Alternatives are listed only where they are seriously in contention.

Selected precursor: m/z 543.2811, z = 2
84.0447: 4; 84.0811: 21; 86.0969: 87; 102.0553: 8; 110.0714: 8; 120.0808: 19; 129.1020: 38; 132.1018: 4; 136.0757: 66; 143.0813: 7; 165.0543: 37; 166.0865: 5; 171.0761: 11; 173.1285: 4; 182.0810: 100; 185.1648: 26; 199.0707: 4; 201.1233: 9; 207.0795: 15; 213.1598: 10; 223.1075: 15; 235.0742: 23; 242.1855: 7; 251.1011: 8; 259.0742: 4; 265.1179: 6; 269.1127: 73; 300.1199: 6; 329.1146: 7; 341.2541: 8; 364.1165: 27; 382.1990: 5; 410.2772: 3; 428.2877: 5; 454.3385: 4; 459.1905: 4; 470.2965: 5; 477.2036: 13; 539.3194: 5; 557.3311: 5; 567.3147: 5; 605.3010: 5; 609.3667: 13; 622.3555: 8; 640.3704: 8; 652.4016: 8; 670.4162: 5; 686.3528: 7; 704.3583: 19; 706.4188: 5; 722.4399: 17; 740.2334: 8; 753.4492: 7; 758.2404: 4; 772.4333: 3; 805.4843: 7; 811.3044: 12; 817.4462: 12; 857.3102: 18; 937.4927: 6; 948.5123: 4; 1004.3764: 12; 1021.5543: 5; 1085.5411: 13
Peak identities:
182.0810 → y1 +Y
269.1127 → y2 +S
382.1990 → y3 +L
609.3667 → y5 +KV
722.4399 → y6 +L
235.0742 → b2 +M[Oxidation]S
364.1165 → b3 +E
477.2036 → b4 +L
605.3010 → b5 +K
704.3583 → b6 +V
817.4462 → b7 +L
251.1011 → y2-H2O
171.0761 → b2-CH4SO
300.1199 → b3-CH4SO
459.1905 → b4-H2O
686.3528 → b6-H2O
753.4492 → b7-CH4SO
207.0795 → a2
173.1285 → internal-LS-CO
185.1648 → internal-VL-CO
201.1233 → internal-LS
213.1598 → internal-VL
242.1855 → internal-LK
341.2541 → internal-LKV
428.2877 → internal-KVLS
454.3385 → internal-LKVL
470.2965 → internal-ELKV
84.0447 → immonium E-H2O
84.0811 → immonium K-NH3
86.0969 → immonium L/I
102.0553 → immonium E
136.0757 → immonium Y
Possible peptides:
- M[Oxidation]SELKVLSY (99%)
Modifications: oxidation on M1 | Chemical formula: C48H80N10O16S | Calculated monoisotopic mass: 1084.5474 Da | Protein match: Mast/stem cell growth factor receptor Kit (KIT, P10721) | Position in protein: 638-646 | Protein's organism: Homo sapiens | Neutral mass: 1084.548 Da | Order not fixed by the main ion series: M1-S2

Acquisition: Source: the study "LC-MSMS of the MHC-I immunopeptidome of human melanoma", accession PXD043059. The sample originates from Homo sapiens. The sample: extract: MHC class I immunoprecipitated peptides. Which protease was used? None; the peptides were measured undigested. The peptides were measured on orbitrap.